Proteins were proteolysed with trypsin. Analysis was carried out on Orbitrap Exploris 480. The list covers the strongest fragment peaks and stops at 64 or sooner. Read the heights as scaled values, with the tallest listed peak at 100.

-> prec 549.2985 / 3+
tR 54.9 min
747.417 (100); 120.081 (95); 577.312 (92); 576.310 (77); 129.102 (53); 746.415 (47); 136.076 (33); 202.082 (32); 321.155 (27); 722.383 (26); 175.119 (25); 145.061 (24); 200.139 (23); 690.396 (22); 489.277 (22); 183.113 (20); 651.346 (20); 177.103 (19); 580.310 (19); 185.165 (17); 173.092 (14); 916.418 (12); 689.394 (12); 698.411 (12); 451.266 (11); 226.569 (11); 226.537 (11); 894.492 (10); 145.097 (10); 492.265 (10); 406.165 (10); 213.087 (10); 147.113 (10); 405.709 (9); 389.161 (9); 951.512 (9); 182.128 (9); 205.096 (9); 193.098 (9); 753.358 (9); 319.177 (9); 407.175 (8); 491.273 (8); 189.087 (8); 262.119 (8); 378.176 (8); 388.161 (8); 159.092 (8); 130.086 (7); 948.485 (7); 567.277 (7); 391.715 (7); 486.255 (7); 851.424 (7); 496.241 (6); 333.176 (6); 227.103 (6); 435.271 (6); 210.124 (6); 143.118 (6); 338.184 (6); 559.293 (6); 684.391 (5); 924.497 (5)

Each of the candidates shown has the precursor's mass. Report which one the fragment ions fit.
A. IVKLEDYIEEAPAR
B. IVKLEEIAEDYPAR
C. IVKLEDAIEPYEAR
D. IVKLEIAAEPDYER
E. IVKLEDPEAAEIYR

IVKLEDPEAAEIYR (E).

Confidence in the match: 0.99
Annotated peaks: 136.076 imm(Y) | 321.155 y2-NH3 | 722.383 y6 | 175.119 y1 | 489.277 b9-H2O++ | 651.346 y5 | 580.310 y4 | 185.165 a2 | 698.411 b6 | 451.266 y3 | 948.485 y8 | 486.255 int. KLED | 851.424 y7 | 338.184 y2 | 924.497 b8
Probable second peptide in the scan: QVPDYKYWAYGEK, charge 3, m/z 549.60; its peaks: 147.113 y1 | 333.176 y3 | 496.241 y4 | 567.277 y5 | 753.358 y6 | 916.418 y7